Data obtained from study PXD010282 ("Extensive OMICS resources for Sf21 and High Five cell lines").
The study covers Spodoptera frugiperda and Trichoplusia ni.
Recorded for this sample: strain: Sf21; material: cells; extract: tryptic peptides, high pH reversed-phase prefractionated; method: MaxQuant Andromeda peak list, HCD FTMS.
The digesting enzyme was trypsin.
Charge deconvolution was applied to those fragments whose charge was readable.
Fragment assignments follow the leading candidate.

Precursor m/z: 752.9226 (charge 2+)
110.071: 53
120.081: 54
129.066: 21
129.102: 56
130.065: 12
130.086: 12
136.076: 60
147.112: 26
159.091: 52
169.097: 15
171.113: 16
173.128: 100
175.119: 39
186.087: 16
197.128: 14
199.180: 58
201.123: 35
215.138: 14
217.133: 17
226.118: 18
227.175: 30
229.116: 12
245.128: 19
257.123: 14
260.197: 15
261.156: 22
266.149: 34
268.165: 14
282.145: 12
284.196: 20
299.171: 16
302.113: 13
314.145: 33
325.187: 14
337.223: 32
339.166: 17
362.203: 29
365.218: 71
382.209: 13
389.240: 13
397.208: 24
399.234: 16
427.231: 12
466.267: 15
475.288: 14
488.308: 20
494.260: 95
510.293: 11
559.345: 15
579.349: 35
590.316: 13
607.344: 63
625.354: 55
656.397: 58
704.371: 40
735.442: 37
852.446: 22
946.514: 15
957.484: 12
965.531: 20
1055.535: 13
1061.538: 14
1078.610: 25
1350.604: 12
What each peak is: y1 147.112; y2 261.156; y3 362.203; y4 475.288; y5 590.316; y7 852.446; y8 965.531; y9 1078.610; b2 129.066; b3 257.123; b4 314.145; b5 427.231; y1-H2O 129.102; y1-NH3 130.086; b8-NH3 735.442; a5 399.234; internal GIL 284.196; internal QGI 299.171; immonium Y 136.076
Best candidate: GAQGILLVYDITNK (secure)
Theoretical neutral mass: 1503.8297 Da | Error: +0.6 ppm | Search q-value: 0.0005 | Measured neutral mass: 1503.831 Da | Order not shown by the fragments: G1-A2, V8-Y9